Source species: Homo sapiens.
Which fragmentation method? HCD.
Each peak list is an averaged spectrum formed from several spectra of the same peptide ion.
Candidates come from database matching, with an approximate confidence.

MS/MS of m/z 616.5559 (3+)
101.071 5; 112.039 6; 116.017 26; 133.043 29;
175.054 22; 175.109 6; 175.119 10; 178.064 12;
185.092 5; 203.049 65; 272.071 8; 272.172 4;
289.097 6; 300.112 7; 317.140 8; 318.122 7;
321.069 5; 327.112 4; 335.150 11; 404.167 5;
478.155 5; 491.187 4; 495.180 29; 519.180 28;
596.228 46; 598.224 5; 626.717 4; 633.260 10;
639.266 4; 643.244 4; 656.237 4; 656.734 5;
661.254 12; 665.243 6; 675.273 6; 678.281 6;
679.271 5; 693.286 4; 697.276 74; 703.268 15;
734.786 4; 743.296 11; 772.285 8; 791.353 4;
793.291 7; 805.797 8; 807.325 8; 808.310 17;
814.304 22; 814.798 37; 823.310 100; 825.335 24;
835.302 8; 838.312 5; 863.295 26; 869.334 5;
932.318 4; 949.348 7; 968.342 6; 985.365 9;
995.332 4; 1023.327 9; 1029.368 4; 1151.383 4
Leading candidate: [+42.0106]-C[+57.0215]C[+57.0215]RPSC[+57.0215]C[+57.0215]QTTC[+57.0215]C[+57.0215]R [very high]
Elemental formula: C65H110N26O25S6
Theoretical neutral mass: 1846.6460 Da
Share of listed intensity explained: 81%
Bonds covered: 11 of 12
Fragment annotation: 101.07 (imm. Q), 133.04 (imm. C(cam)), 175.05 (a1), 175.12 (y1), 185.09 (internal PS), 203.05 (b1), 289.10 (internal C[+57.0215]Q), 317.14 (y2-H2O), 318.12 (y2-NH3), 321.07 (internal C[+57.0215]C[+57.0215]), 335.15 (y2), 404.17 (y6-H2O(2+)), 478.16 (y3-NH3), 491.19 (a3), 495.18 (y3), 519.18 (b3), 596.23 (y4), 598.22 (b4-H2O), 626.72 (b9(2+)), 656.24 (y10-H2O(2+)), 656.73 (y10-NH3(2+)), 665.24 (y10(2+)), 675.27 (a5), 679.27 (y5-H2O), 697.28 (y5), 703.27 (b5), 734.79 (y11-NH3(2+)), 743.30 (y11(2+)), 807.33 (y6-H2O), 808.31 (y6-NH3), 814.30 (y12-H2O(2+)), 814.80 (y12-NH3(2+)), 823.31 (y12(2+)), 825.34 (y6), 835.30 (a6), 863.30 (b6), 968.34 (y7-NH3), 985.37 (y7), 995.33 (a7), 1023.33 (b7), 1151.38 (b8)